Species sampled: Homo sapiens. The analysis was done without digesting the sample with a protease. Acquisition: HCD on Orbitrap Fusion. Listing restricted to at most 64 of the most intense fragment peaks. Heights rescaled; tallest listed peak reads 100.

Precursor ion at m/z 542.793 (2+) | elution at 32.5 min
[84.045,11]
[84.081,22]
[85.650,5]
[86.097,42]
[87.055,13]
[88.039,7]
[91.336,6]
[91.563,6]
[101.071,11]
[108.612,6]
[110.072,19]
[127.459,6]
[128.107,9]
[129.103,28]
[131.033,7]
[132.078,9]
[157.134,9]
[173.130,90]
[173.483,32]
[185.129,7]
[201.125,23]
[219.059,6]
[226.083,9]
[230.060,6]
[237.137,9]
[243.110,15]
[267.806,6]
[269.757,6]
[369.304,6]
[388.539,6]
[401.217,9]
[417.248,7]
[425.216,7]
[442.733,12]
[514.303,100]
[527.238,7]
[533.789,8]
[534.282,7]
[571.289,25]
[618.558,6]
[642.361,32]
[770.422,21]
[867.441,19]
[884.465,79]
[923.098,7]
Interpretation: SLNQQPREI
P(correct): 0.99
Formula: C45H77N15O16; Monoisotopic mass: 1083.5673 Da; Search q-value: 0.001; Protein match: E3 ubiquitin-protein ligase RNF216 (RNF216, Q9NWF9); Location: 180-188; Organism: Homo sapiens
What each peak is: imm(E-H2O) = 84.045 | imm(L/I) = 86.097 | imm(N) = 87.055 | imm(Q) = 101.071 | a2 = 173.130 | b2 = 201.125 | internal NQ = 243.110 | y3 = 417.248 | b4-H2O = 425.216 | y7++ = 442.733 | y4 = 514.303 | parent-H2O++ = 533.789 | parent-NH3++ = 534.282 | b5 = 571.289 | y5 = 642.361 | y6 = 770.422 | y7-NH3 = 867.441 | y7 = 884.465